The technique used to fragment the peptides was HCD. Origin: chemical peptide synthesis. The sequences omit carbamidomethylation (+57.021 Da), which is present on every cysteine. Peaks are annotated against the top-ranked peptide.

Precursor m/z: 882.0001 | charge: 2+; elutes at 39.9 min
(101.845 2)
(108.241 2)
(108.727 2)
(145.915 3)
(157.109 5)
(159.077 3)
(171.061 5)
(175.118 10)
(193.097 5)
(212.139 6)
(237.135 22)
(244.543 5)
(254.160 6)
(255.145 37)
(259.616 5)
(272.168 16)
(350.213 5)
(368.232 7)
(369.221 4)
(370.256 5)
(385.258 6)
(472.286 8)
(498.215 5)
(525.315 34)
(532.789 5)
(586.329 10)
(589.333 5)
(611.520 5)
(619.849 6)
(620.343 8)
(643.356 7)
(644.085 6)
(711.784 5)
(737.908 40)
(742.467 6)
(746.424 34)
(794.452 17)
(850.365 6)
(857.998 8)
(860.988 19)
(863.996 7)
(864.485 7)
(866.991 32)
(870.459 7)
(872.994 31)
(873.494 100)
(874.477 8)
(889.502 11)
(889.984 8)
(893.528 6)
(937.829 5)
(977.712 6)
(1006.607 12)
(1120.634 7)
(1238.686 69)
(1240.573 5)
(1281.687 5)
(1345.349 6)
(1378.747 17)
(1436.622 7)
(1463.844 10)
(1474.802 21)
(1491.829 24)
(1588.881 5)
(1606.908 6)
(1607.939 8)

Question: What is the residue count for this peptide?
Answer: 17 amino acid residues.

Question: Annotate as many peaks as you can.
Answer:
  157.109 y1-H2O
  159.077 b2
  175.118 y1
  254.160 y2-H2O
  255.145 y2-NH3
  272.168 y2
  368.232 y3-NH3
  385.258 y3
  525.315 b5
  586.329 y5
  589.333 b12++
  619.849 y12++
  643.356 y6
  737.908 b15-NH3++
  746.424 b15++
  794.452 y15-NH3++
  872.994 precursor-H2O++
  873.494 precursor-NH3++
  893.528 b9
  1006.607 b10
  1120.634 b11
  1238.686 y12
  1378.747 b14
  1474.802 b15-NH3
  1491.829 b15
  1588.881 b16

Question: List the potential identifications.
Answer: {"SALPRPSLAINGSNLPR": "99%"}

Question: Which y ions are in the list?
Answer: y1, y2, y3, y5, y6 and y12.

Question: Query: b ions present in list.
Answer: b2, b5, b9, b10, b11, b12, b14, b15 and b16.